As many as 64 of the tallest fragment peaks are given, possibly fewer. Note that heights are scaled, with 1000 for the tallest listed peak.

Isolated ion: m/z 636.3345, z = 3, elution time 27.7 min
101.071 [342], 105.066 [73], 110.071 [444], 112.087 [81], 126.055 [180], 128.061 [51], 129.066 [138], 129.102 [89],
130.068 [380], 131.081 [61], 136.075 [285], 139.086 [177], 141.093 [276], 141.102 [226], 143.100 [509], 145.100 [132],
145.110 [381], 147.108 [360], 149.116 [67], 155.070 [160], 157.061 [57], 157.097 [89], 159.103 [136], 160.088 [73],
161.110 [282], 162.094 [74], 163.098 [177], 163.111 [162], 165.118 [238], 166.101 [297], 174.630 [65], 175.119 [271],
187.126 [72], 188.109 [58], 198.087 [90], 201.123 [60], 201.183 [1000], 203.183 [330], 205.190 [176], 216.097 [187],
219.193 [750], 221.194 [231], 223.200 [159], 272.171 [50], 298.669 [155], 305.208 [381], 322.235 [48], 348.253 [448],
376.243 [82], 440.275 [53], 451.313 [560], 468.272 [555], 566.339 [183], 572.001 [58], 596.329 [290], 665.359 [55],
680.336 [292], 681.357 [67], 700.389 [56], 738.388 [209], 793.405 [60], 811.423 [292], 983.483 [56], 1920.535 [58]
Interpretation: [iTRAQ8plex]-YQSQLSSAGDDK[iTRAQ8plex] (prob. 0.99)
Mods: an iTRAQ 8-plex tag on the N-terminus and an iTRAQ 8-plex tag on K12
Precursor mass error: -4.0 ppm
Share of listed intensity explained: 25%
Cleavages seen: 8 of 11
Protein match: ATP synthase F(1) complex subunit delta, mitochondrial (ATPsyndelta, Q9W2X6)
Organism: Drosophila melanogaster
Identified fragments:
101.071 [342] <Q immonium>, 105.066 [73] <?>, 110.071 [444] <?>, 112.087 [81] <?>, 126.055 [180] <?>, 128.061 [51] <?>, 129.066 [138] <?>, 129.102 [89] <?>,
130.068 [380] <?>, 131.081 [61] <?>, 136.075 [285] <Y immonium>, 139.086 [177] <?>, 141.093 [276] <?>, 141.102 [226] <?>, 143.100 [509] <?>, 145.100 [132] <?>,
145.110 [381] <?>, 147.108 [360] <?>, 149.116 [67] <?>, 155.070 [160] <?>, 157.061 [57] <?>, 157.097 [89] <?>, 159.103 [136] <?>, 160.088 [73] <?>,
161.110 [282] <?>, 162.094 [74] <?>, 163.098 [177] <?>, 163.111 [162] <?>, 165.118 [238] <?>, 166.101 [297] <?>, 174.630 [65] <?>, 175.119 [271] <?>,
187.126 [72] <?>, 188.109 [58] <?>, 198.087 [90] <?>, 201.123 [60] <?>, 201.183 [1000] <?>, 203.183 [330] <?>, 205.190 [176] <?>, 216.097 [187] <?>,
219.193 [750] <?>, 221.194 [231] <?>, 223.200 [159] <?>, 272.171 [50] <?>, 298.669 [155] <?>, 305.208 [381] <whole tag>, 322.235 [48] <?>, 348.253 [448] <?>,
376.243 [82] <?>, 440.275 [53] <a1>, 451.313 [560] <y1>, 468.272 [555] <b1>, 566.339 [183] <y2>, 572.001 [58] <?>, 596.329 [290] <b2>, 665.359 [55] <b3-H2O>,
680.336 [292] <?>, 681.357 [67] <y3>, 700.389 [56] <?>, 738.388 [209] <y4>, 793.405 [60] <b4-H2O>, 811.423 [292] <b4>, 983.483 [56] <y7>, 1920.535 [58] <?>

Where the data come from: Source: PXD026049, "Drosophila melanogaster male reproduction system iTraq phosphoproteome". The origin of the sample is Drosophila melanogaster. Recorded for this sample: material: male reproductive system (testis, accessory gland, ejaculatory duct, ejaculatory bulb); extract: TiO2 phosphopeptide enrichment; mixed conditions: Wolbachia wMel-infected and uninfected males, 3 replicates each. Proteins were subjected to digestion with trypsin. Mass spectrometer: Q Exactive HF. Fragmentation method: HCD.